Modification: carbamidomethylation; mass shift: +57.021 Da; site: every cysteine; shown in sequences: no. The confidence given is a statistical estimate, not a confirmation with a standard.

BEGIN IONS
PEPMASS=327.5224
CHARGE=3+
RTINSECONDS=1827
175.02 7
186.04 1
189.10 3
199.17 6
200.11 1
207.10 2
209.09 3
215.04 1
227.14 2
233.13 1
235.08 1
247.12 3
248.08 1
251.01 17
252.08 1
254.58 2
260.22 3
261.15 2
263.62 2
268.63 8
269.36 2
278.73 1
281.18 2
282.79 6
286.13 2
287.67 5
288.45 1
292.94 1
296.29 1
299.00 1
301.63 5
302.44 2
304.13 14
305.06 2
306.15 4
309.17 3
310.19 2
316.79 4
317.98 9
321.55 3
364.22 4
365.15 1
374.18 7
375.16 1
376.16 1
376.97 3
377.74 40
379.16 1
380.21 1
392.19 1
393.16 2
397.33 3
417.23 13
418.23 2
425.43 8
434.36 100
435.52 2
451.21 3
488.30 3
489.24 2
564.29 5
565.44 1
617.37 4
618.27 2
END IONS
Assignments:
175.02,y1
304.13,y2
417.23,y3
488.30,y4
617.37,y5
309.17,y5++
377.74,y6++
434.36,y7++
227.14,b2
364.22,b3
247.12,b4++
564.29,b5
282.79,b5++
199.17,a2
365.15,b3 isotope
418.23,y3 isotope
565.44,b5 isotope
618.27,y5 isotope
Assignment: IIHEALER
Chance of being right: 99%
Formula: C43H73N13O13
Precursor error: +0.3 ppm
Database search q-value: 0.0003
Protein: Aryl-alcohol dehydrogenase-like predicted oxidoreductase (HNR31_000086, A0A7V9Z3F8)
Organism: Thermaerobacillus caldiproteolyticus

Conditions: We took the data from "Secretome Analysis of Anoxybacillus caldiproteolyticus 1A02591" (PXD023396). Sampled organism(s): Thermaerobacillus caldiproteolyticus. Experimental condition: strain: 1A02591; material: culture supernatant (secretome); medium: casein medium (0.3% casein, 0.2% yeast extract, artificial seawater, pH 7.5); time: 12 h growth at 55°C; extract: TCA/acetone precipitated proteins, trypsin digest; genome: JAEILW000000000. The proteins were cleaved with trypsin. How were the spectra acquired? On LTQ Orbitrap Elite, using CID. Fragment masses are of low resolution, good to about 0.5 m/z.